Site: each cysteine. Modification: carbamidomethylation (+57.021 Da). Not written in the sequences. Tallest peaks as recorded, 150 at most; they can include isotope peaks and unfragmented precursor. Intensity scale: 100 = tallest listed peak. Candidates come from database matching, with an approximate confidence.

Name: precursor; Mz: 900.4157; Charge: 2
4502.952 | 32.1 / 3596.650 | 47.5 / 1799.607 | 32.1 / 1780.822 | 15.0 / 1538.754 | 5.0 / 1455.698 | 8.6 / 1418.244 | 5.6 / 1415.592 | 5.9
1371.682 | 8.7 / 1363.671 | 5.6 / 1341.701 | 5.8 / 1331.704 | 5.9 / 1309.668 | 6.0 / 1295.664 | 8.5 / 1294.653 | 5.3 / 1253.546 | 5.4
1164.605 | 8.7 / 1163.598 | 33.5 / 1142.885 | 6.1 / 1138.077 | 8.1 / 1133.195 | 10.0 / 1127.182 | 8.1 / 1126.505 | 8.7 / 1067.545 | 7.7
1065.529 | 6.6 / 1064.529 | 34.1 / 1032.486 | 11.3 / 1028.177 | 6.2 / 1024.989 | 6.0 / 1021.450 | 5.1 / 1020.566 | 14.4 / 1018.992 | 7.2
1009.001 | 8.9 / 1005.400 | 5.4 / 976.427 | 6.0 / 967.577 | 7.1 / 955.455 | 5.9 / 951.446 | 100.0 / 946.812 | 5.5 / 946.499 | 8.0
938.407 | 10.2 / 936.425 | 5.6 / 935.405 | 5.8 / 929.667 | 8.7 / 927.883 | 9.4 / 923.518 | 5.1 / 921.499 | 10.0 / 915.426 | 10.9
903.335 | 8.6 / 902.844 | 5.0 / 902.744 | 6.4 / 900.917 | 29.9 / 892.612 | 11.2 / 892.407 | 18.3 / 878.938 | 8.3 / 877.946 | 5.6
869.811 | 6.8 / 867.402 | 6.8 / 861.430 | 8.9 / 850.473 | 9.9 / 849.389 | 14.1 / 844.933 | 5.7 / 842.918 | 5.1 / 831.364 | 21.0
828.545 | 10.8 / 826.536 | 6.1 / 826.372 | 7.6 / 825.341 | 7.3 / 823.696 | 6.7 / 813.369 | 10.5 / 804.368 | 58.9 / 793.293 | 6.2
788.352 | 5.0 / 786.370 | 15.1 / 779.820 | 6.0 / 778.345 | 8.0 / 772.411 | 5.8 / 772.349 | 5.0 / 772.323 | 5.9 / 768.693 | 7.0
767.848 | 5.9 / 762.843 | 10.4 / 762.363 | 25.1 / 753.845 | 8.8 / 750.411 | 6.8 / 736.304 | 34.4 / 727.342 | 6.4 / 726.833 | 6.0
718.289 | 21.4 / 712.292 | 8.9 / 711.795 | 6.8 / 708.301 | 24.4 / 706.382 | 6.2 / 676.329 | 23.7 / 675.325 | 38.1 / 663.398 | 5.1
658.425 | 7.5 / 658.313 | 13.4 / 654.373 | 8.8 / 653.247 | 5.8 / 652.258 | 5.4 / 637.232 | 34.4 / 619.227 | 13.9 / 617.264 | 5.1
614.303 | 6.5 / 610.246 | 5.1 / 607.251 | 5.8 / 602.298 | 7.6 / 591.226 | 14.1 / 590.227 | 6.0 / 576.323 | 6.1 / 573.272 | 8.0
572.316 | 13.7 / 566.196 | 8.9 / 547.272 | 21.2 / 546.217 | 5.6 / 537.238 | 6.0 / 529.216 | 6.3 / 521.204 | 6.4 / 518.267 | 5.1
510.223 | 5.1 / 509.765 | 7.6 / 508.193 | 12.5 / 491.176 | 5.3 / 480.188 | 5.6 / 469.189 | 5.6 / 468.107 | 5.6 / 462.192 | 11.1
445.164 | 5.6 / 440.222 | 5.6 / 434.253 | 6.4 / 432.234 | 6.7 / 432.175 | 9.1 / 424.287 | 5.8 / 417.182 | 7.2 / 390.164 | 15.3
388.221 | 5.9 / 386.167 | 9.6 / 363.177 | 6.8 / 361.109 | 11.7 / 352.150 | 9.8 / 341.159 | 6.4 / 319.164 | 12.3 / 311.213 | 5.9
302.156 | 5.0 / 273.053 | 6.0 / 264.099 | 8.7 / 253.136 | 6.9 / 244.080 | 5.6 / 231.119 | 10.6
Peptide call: EFACEVLFEQDIDGK
Match confidence: 99%
Not ruled out: nothing close
Mods: only the fixed ones
Formula: C79H118N18O28S
Monoisotopic mass: 1798.8084 Da
Intensity explained: 36%
Backbone bonds with an ion: 10 of 14
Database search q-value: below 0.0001
Observed mass: 1798.817 Da
Order not fixed by the main ion series: E1-F2, D11-I12, D13-K15
Labelled peaks:
y3: 319.164
y5: 547.272
y6: 675.325
y7: 804.368
y8: 951.446
y9: 1064.529
y10: 1163.598
y12^2: 726.833
y13^2: 762.363
b4: 508.193
b5: 637.232
b6: 736.304
b7: 849.389
b10: 1253.546
y6-17: 658.313
y7-18: 786.370
y13-17^2: 753.845
b5-18: 619.227
b6-18: 718.289
b7-18: 831.364
a6: 708.301
LFEQ internal: 518.267
y6 iso1: 676.329
y9 iso1: 1065.529
y10 iso1: 1164.605

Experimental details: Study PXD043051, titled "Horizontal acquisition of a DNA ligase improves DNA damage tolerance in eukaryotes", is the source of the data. Sample source (organism): Adineta vaga. Sample conditions: material: whole animal soluble protein extract. The digest was prepared with trypsin. Source instrument: timsTOF Pro.